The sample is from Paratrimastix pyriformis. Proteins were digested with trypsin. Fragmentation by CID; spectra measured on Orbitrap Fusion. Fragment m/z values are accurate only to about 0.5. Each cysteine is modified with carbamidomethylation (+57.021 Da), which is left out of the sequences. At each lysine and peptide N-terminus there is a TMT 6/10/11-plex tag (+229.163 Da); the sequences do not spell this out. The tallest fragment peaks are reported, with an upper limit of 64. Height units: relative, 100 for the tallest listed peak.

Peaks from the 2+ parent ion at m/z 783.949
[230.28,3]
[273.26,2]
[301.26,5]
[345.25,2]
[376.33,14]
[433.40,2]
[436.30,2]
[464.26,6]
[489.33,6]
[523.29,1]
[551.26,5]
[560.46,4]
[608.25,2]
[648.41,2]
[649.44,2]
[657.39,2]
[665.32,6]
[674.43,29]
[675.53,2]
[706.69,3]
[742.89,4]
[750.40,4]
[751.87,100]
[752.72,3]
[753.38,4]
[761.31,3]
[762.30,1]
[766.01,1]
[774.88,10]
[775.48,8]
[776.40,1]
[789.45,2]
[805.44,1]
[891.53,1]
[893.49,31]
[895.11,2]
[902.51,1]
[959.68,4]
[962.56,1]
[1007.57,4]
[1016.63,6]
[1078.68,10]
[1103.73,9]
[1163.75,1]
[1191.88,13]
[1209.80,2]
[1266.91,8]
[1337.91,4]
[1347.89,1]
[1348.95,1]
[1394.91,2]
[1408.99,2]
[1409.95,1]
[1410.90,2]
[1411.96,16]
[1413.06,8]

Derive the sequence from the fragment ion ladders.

Charge 2+ and m/z 783.949 put the neutral mass of the precursor at 1565.883 Da.

Take water plus a proton (19.018) as the start and read the y series from the C-terminus:
y1 376.33: +357.31 = K(+229.16)
y2 489.33: +113.00 = L/I
y3 560.46: +71.13 = A
y4 674.43: +113.97 = N
y? 959.68: +285.25 = perhaps E + R, or V + W (order unknown)
y? 1016.63: +56.95 = G
y? 1103.73: +87.10 = S
y? 1266.91: +163.18 = Y
How far from the last y ion to MH+? 299.98 = A with the terminal +229.16

Series: b; read from: N-terminus; start: a proton (1.007):
b1 301.26: +300.25 = A with the terminal +229.16
b2 464.26: +163.00 = Y
b3 551.26: +87.00 = S
b4 608.25: +56.99 = G
b5 665.32: +57.07 = G
b7 893.49: +228.17 = perhaps D + L/I, or E + V, or M + P, or N + N (order unknown)
b8 1007.57: +114.08 = N
b9 1078.68: +71.11 = A
b10 1191.88: +113.20 = L/I
Beyond the last b ion, up to the whole peptide (MH+, less water): 357.00 = K(+229.16)

Combined: AYSGG{228.17}NALK. These steps give only the mass of each gap. Any L could be I.

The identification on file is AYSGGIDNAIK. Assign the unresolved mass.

ID weighs 228.111, for the gap of 228.17.
The whole peptide comes to 1565.882 Da, against 1565.883 measured.

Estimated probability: 0.99
Ions assigned:
- b7, 893.49
- y4, 674.43
- y1, 376.33
- b10, 1191.88
- parent-H2O++, 774.88
- b9, 1078.68
- y9, 1103.73
- y10, 1266.91
- y8, 1016.63
- b5, 665.32
- b2, 464.26
- y2, 489.33
- b1, 301.26
- b3, 551.26
- b8, 1007.57
- a6, 750.40
- y3, 560.46
- y7, 959.68
- b5-NH3, 648.41
- y4-NH3, 657.39
- a2, 436.30
- b4, 608.25
- y4 isotope, 675.53